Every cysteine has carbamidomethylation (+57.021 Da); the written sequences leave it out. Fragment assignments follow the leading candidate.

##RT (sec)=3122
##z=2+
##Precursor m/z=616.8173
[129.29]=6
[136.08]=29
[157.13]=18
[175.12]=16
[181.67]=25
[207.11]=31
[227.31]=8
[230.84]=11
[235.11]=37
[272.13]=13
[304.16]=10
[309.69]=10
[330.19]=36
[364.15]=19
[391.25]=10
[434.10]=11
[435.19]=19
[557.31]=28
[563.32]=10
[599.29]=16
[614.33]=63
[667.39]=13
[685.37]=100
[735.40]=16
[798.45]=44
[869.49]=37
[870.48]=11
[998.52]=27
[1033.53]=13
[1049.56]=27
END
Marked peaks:
- y1, 175.12
- y2, 304.16
- y5, 557.31
- y6, 614.33
- y7, 685.37
- y8, 798.45
- y9, 869.49
- y10, 998.52
- b2, 235.11
- b3, 364.15
- b4, 435.19
- a2, 207.11
- int AEA, 272.13
- Imm-Y, 136.08
Leading candidate: YAEALAGPGVER
Match probability: 0.99
Mods: none
Molecular formula: C54H85N15O18
Bond coverage: 8 of 11
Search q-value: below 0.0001
Protein: Ribosomal RNA small subunit methyltransferase G (rsmG, P9WGW9)
Protein positions: 22-33
Protein's organism: Mycobacterium tuberculosis
Measured neutral mass: 1231.620 Da
Stretches of unproven order: Y1-A2, P8-V10

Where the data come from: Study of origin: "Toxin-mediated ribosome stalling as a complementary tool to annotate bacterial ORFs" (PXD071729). Organism of origin: Mycobacterium tuberculosis H37Rv. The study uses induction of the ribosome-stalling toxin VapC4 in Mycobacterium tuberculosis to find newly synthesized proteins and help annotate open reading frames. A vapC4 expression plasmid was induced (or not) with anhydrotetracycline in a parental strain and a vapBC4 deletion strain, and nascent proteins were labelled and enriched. The enzyme used for digestion was trypsin. Measurements were performed with Orbitrap Eclipse as the instrument.